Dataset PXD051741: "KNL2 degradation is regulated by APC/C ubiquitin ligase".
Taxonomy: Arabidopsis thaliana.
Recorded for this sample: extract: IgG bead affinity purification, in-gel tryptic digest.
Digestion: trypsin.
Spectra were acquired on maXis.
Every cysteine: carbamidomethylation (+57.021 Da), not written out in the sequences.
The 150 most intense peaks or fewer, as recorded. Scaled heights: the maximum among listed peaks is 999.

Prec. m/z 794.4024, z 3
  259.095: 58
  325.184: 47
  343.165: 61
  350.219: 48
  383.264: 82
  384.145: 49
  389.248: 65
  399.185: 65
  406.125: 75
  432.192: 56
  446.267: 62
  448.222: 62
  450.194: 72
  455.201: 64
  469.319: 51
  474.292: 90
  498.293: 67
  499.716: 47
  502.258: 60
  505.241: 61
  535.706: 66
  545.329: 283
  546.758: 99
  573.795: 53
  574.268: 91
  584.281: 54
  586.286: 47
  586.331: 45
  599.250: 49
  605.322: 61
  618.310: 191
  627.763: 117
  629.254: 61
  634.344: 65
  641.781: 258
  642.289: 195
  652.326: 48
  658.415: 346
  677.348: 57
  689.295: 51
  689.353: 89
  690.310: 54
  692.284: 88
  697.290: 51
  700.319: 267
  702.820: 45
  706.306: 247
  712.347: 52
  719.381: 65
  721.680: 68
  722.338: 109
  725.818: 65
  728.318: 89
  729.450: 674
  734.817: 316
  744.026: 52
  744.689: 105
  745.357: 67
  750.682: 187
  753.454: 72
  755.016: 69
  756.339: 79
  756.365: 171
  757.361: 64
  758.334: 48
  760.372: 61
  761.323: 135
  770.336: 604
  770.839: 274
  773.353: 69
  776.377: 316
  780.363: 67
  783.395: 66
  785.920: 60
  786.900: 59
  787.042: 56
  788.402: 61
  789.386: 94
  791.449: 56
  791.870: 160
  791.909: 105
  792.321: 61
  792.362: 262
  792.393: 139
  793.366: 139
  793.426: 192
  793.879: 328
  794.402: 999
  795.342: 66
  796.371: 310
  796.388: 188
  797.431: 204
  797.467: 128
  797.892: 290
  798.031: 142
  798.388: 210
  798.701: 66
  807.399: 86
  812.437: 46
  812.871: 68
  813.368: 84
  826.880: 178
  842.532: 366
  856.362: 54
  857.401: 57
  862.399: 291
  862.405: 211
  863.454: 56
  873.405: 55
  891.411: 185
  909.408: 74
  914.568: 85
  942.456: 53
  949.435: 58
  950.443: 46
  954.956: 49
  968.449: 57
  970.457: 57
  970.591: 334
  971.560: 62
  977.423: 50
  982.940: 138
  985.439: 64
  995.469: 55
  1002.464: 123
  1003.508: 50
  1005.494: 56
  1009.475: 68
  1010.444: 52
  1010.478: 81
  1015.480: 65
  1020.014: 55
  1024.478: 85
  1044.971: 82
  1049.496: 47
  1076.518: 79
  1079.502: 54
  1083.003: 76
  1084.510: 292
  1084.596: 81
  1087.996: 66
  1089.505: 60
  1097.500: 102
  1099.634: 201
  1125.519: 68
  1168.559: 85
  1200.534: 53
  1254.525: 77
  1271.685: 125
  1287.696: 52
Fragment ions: 474.292 (y4) | 545.329 (y5 +A) | 658.415 (y6 +I) | 729.450 (y7 +A) | 842.532 (y8 +L) | 970.591 (y10 +GA) | 1099.634 (y11 +E) | 1271.685 (y13 +GD) | 350.219 (b3 +VLH) | 634.344 (b5 +FH) | 1009.475 (b8 +NNM(+15.99)) | 505.241 (b8++) | 641.781 (b11++ +TGD) | 706.306 (b12++ +E) | 734.817 (b13++ +G) | 770.336 (b14++ +A) | 826.880 (b15++ +L) | 862.399 (b16++ +A) | 1076.518 (y20-NH3++) | 546.758 (b9-H2O++) | 725.818 (b13-H2O++) | 761.323 (b14-H2O++) | 1010.478 (b19-NH3++) | 788.402 (parent-H2O+++) | 794.402 (parent+++) | 642.289 (b11++ 13C) | 770.839 (b14++ 13C)
Best match: VLHFHNNM(+15.99)TGDEGALAIAEVVK, 99%
Formula: C104H165N29O33S; Theoretical neutral mass: 2380.1845 Da; Mass error: +0.4 ppm; Matched intensity: 37%; Bonds covered: 12 of 21; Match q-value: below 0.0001; Protein match: RAN GTPase-activating protein 2 (RANGAP2, Q9M651); Taxon: Arabidopsis thaliana